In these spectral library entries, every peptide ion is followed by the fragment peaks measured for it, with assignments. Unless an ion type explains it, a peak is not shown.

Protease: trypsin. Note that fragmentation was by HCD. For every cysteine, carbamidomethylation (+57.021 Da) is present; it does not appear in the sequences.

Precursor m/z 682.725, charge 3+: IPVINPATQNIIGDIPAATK
- 147.1127  16 [y1+]
- 183.1491  15 [a2+]
- 211.1434  20 [b2+]
- 230.1498  7 [y2-H2O+]
- 240.1337  42 [internal-PAA]
- 248.1604  21 [y2+]
- 252.1337  13 [internal-PAT-H2O]
- 270.1447  7 [internal-PAT]
- 282.1810  5 [internal-IPA]
- 283.1401  7 [internal-NPA]
- 286.1391  29 [internal-IGD]
- 301.1870  5 [y3-H2O+]
- 310.2124  27 [b3+]
- 319.1978  22 [y3+]
- 325.1867  4 [internal-INP]
- 341.1810  19 [internal-PAAT]
- 344.1570  12 [internal-TQN]
- 353.2189  10 [internal-IPAA]
- 383.1944  9 [internal-GDIP]
- 390.2362  6 [y4+]
- 395.3009  5 [a4+]
- 423.2963  7 [b4+]
- 424.2550  26 [internal-PVIN]
- 469.2756  13 [y5-H2O+]
- 487.2873  100 [y5+]
- 509.3464  4 [a5+]
- 537.3397  42 [b5+]
- 582.3638  4 [y6-H2O+]
- 592.3478  9 [internal-PVINPA]
- 600.3704  21 [y6+]
- 625.3309  12 [internal-PATQNI]
- 705.4283  15 [b7+]
- 772.4191  39 [y8+]
- 788.4654  10 [b8-H2O+]
- 885.5027  25 [y9+]
- 934.5341  5 [b9+]
- 1031.5597  4 [b10-NH3+]
- 1048.5789  10 [b10+]
Assignment confidence: 0.99